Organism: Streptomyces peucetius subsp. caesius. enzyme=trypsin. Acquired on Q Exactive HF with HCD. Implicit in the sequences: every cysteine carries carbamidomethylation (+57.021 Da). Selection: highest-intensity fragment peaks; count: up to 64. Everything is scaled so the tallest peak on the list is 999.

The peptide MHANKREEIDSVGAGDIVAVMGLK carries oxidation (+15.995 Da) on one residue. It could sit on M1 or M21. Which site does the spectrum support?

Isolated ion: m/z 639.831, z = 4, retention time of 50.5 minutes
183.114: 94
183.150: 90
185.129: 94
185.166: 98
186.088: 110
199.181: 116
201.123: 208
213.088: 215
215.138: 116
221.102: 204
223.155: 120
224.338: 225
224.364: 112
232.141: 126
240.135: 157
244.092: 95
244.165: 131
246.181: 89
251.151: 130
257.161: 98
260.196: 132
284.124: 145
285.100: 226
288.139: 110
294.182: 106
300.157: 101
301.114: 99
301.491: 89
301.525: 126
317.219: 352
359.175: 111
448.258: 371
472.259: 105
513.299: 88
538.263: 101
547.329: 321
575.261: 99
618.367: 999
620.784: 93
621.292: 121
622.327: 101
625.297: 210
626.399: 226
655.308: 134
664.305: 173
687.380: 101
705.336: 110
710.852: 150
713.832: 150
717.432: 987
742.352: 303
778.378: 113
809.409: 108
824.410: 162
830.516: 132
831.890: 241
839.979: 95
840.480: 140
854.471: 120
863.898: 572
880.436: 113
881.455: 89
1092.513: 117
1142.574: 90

The observation of y6 at 618.367, y7 at 717.432 and b16(2+) at 863.898 is consistent with M1 and inconsistent with M21. The site of modification is M1; the peptide is M[Oxidation]HANKREEIDSVGAGDIVAVMGLK.

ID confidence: 99%
Peak labels: 186.088 (int. AN) | 221.102 (b2-64) | 244.092 (int. AGD) | 260.196 (y2) | 285.100 (b2) | 288.139 (int. VMG) | 301.114 (int. GAGD) | 317.219 (y3) | 359.175 (int. AVMG) | 448.258 (y4) | 547.329 (y5) | 618.367 (y6) | 620.784 (b10(2+)) | 655.308 (b11-18(2+)) | 664.305 (b11(2+)) | 705.336 (b12-17(2+)) | 713.832 (b12(2+)) | 717.432 (y7) | 742.352 (b13(2+)) | 830.516 (y8) | 863.898 (b16(2+))